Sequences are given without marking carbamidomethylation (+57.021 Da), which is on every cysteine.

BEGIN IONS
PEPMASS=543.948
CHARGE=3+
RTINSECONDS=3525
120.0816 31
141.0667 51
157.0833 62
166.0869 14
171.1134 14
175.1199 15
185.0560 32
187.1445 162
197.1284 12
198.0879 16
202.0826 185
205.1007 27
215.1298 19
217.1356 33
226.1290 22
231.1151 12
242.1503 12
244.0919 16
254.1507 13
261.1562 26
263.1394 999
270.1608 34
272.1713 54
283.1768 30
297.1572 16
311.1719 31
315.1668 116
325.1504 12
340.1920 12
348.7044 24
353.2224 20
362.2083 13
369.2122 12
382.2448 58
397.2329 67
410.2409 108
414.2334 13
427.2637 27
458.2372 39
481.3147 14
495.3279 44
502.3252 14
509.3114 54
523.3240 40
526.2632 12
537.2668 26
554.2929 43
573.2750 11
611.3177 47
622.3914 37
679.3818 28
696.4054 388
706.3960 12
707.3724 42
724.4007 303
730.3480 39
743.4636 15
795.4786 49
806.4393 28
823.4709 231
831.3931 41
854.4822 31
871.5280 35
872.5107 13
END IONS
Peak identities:
| m/z | ion |
|---|---|
| 175.1199 | y1 +R |
| 272.1713 | y2 +P |
| 458.2372 | y4 +GE |
| 730.3480 | y7 +GSQ |
| 831.3931 | y8 +T |
| 244.0919 | b2 +EN |
| 573.2750 | b5 +VVM |
| 325.1504 | b3-H2O |
| 315.1668 | a3 |
Best match: ENVVMILTGSQGEPR (confidence 0.90)
Modifications: none
Elemental formula: C68H116N20O24S
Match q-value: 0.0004
Protein's organism: Brucella abortus
Observed mass: 1628.822 Da
Order not fixed by the main ion series: E1-N2, V3-M5, G9-Q11, G12-E13

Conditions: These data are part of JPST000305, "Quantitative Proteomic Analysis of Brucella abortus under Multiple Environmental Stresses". Derived from Brucella abortus. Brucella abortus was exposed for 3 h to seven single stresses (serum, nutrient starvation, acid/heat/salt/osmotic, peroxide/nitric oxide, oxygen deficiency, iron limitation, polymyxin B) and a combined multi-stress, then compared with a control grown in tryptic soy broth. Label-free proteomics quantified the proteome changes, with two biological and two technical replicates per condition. Proteins were digested with trypsin. Instrument for these spectra: Q Exactive.